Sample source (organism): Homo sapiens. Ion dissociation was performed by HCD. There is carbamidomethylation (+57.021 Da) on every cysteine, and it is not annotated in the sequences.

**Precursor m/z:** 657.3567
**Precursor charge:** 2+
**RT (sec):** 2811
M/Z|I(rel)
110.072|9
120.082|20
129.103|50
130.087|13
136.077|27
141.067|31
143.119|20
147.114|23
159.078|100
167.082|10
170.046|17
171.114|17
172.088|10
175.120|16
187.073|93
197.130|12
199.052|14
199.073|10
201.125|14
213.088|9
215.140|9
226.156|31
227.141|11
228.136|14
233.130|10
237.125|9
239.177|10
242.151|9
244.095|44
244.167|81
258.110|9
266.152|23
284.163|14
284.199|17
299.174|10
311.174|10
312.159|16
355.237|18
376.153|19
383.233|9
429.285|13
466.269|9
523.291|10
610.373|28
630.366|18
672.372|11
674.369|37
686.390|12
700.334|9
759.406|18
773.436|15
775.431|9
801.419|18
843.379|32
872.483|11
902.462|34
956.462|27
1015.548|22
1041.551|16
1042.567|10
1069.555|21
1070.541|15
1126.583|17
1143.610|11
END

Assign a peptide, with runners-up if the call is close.
AVQITDQEGKPK
Confidence: very likely

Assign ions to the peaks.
[(147.114, "y_1"), (244.167, "y_2"), (429.285, "y_4"), (686.390, "y_6"), (801.419, "y_7"), (902.462, "y_8"), (1015.548, "y_9"), (1143.610, "y_10"), (171.114, "b_2"), (299.174, "b_3"), (129.103, "y_1-H2O"), (130.087, "y_1-NH3"), (226.156, "y_2-H2O"), (227.141, "y_2-NH3"), (355.237, "y_3-NH3"), (1126.583, "y_10-NH3"), (143.119, "a_2")]